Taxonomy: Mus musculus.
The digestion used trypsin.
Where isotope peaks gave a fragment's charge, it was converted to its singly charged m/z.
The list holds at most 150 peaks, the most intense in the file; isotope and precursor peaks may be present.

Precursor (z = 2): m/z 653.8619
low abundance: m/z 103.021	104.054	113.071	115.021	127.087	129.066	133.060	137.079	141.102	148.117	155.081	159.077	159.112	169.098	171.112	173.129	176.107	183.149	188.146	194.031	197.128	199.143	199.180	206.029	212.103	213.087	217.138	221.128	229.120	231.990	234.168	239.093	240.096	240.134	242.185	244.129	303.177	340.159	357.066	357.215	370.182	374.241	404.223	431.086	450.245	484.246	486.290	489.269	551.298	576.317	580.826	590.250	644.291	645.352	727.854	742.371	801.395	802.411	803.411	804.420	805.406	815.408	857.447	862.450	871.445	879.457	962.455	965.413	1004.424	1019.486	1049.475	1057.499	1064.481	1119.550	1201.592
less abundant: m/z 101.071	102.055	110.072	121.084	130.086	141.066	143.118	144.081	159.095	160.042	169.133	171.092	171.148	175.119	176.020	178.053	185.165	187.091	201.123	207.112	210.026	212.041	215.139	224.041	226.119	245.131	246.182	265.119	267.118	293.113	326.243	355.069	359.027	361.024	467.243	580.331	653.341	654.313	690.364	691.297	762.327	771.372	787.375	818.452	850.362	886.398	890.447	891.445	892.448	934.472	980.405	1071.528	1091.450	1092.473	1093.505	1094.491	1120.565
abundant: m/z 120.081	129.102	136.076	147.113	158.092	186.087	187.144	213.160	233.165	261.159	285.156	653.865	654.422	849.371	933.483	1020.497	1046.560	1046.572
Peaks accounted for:
y1+ 147.113
y2+ 246.182
y5+ 576.317
y6+ 690.364
y7+ 818.452
y8+ 933.483
y8++ 467.243
y9+ 1046.572
y10++ 580.331
b2+ 261.159
b3+ 374.241
b4+ 489.269
y1-H2O+ 129.102
y1-NH3+ 130.086
a2+ 233.165
parent-NH3++ 645.352
parent++ 653.865
IDK internal 357.215
immonium F 120.081
immonium F isotope 121.084
y1+ isotope 148.117
a2+ isotope 234.168
Best candidate: FLIDKNGC[+71.0371]VVK
P(correct): 65%